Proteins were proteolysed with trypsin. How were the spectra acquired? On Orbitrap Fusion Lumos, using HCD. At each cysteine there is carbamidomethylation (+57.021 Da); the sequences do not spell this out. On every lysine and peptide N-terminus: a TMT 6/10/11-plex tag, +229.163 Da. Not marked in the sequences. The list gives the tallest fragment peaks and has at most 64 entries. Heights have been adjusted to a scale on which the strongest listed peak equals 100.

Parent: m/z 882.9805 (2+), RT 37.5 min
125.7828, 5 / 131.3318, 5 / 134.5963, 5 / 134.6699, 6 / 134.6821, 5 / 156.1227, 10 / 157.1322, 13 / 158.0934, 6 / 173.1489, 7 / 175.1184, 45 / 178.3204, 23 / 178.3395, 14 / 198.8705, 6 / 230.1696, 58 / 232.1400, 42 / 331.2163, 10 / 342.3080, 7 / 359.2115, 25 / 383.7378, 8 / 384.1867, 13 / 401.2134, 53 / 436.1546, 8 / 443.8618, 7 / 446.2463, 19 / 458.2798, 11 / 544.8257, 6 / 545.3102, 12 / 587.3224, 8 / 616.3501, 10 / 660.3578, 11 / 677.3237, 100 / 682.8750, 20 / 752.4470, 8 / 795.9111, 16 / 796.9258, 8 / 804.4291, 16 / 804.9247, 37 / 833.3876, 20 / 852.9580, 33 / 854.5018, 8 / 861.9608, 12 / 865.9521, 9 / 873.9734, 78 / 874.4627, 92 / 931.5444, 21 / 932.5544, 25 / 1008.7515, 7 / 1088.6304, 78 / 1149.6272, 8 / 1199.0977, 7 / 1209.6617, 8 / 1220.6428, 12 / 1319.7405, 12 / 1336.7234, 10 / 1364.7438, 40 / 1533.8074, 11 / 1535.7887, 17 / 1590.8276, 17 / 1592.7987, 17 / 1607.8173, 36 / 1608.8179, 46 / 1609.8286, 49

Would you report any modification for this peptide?
No, none.

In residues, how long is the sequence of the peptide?
11 amino acid residues.

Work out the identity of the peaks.
y1	175.1184
y3	401.2134
y5	677.3237
y8	1220.6428
y9++	660.3578
b2	446.2463
b3	545.3102
b4	616.3501
b6	1088.6304
b6++	544.8257
b8	1364.7438
b8++	682.8750
b10	1590.8276
b10++	795.9111
y1-NH3	158.0934
y3-NH3	384.1867
p-H2O++	873.9734
p-NH3++	874.4627
cleaved tag	230.1696

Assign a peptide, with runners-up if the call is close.
SEVAKDFEPER (prob. 0.99)